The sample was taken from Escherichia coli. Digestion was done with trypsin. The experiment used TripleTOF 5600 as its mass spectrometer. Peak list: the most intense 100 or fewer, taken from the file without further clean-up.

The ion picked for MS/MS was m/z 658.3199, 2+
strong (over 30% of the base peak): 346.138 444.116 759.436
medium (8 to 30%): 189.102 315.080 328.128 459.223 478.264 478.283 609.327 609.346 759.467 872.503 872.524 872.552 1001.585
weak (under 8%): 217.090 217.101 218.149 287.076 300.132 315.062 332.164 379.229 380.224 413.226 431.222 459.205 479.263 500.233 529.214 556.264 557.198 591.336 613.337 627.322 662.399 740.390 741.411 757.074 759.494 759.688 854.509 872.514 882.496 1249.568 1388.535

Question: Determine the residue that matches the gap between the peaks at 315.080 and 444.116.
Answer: The match is glutamate (E): gap 129.036, residue mass 129.043.

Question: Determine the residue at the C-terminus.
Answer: It is lysine (K).

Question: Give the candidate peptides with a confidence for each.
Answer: S[+79.9663]FELPALPYAK
Match probability: 0.99

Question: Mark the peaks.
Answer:
mz,ion
759.436,y7
346.138,b3-H3PO4
444.116,b3
478.264,y4
872.524,y8
609.327,precursor-H3PO4²⁺
459.223,b4-H3PO4
315.080,b2
1001.585,y9
557.198,b4
217.101,b2-H3PO4
287.076,a2
380.224,y7²⁺
662.399,y6
740.390,b7-H3PO4
218.149,y2
613.337,int. PALPYA
627.322,b6-H3PO4
479.263,y4+i

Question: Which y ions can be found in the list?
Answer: y2, y4, y6, y7, y8 and y9.

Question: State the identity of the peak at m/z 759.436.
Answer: For m/z 759.436, the assignment is y7: the last 7 residues (PALPYAK), charge 1+.